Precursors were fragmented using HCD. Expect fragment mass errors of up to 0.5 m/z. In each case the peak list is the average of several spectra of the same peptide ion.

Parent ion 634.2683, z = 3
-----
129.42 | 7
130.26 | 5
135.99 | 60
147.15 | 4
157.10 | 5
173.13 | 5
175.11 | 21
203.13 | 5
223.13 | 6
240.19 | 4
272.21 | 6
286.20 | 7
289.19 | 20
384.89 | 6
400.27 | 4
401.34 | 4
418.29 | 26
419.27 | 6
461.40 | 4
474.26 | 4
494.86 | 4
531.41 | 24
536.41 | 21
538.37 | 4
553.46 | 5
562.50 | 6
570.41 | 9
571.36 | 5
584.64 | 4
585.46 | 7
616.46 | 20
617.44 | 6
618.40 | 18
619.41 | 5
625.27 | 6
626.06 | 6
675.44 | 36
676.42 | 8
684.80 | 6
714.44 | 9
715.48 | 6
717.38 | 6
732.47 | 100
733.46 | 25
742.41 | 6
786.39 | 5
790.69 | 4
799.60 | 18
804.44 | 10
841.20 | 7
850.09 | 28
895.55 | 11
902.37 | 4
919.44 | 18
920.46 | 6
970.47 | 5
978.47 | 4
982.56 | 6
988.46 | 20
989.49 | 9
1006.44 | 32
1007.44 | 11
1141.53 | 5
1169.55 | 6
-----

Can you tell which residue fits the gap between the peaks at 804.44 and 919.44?
The spacing comes out at 115.00. That corresponds to aspartate (D), residue mass 115.03.

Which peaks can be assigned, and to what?
175.11 (y1 +R); 289.19 (y2 +N); 531.41 (y4 +LE); 618.40 (y5 +S); 675.44 (y6 +G); 732.47 (y7 +G); 895.55 (y8 +Y); 982.56 (y9 +S); 799.60 (y14++); 850.09 (y15++ +T); 203.13 (b2 +DS); 804.44 (b7); 919.44 (b8 +D); 1006.44 (b9 +S); 1169.55 (b10 +Y); 585.46 (b10++); 272.21 (y2-NH3); 714.44 (y7-H2O); 286.20 (b3-H2O); 786.39 (b7-H2O); 902.37 (b8-NH3); 988.46 (b9-H2O); 418.29 (y3 or b4); 135.99 (Y immonium); 619.41 (y5 M+1); 676.42 (y6 M+1); 733.46 (y7 M+1); 920.46 (b8 M+1); 989.49 (b9-H2O M+1); 1007.44 (b9 M+1)

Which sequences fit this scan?
1. DSTNDRDDSYGGSLENR: 0.99

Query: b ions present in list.
b2, b7, b8, b9 and b10.

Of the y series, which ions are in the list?
y1, y2, y4, y5, y6, y7, y8, y9, y14 and y15.

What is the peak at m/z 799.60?
That peak, m/z 799.60, is y14++: the last 14 residues (NDRDDSYGGSLENR), charge 2+.